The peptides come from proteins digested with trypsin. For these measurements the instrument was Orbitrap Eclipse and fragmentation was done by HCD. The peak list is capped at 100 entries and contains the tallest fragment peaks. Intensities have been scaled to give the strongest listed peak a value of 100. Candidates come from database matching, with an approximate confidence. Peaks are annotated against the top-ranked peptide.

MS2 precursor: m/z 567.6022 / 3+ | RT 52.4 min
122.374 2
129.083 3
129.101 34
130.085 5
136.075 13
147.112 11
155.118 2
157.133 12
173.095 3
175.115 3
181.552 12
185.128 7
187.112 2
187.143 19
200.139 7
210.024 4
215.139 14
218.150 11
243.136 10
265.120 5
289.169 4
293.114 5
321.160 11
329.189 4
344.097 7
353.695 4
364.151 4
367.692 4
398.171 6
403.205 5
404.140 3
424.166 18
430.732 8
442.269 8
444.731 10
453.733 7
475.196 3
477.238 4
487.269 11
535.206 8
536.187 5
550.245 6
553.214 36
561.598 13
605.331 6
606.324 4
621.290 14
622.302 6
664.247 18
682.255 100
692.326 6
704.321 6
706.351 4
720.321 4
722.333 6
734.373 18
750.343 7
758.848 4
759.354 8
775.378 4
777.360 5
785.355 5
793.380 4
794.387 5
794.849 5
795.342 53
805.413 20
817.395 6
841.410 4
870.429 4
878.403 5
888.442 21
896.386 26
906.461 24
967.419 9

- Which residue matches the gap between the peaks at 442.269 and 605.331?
  The difference is 163.062, which corresponds to tyrosine (Y), residue mass 163.063.

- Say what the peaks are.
  y1 147.112, y2 218.150, y3 321.160, y4 424.166, y5 553.214, y6 682.255, y7 795.342, y7^2 398.171, y8 896.386, y9 967.419, y13^2 758.848, b2 185.128, b4 442.269, b5 605.331, b6 734.373, b6^2 367.692, b7 805.413, b7^2 403.205, b8 906.461, b8^2 453.733, y1-H2O 129.101, y1-NH3 130.085, y2-H2O 200.139, y5-H2O 535.206, y5-NH3 536.187, y6-H2O 664.247, y14-H2O^2 785.355, b8-H2O 888.442, b8-H2O^2 444.731, a2 157.133, precursor-H2O^3 561.598, int(TL-CO) 187.143, int(TL) 215.139, int(LE) 243.136, int(EY-CO) 265.120, int(EY) 293.114, int(YEA) 364.151, imm Y 136.075, y13^2 isotope 759.354

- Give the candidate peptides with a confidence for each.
  LAKEYEATLEECCAK [firm]

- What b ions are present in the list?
  b2, b4, b5, b6, b7 and b8.

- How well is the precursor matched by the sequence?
  Referenced to the computed m/z of 567.6005, the error is +3.0 ppm.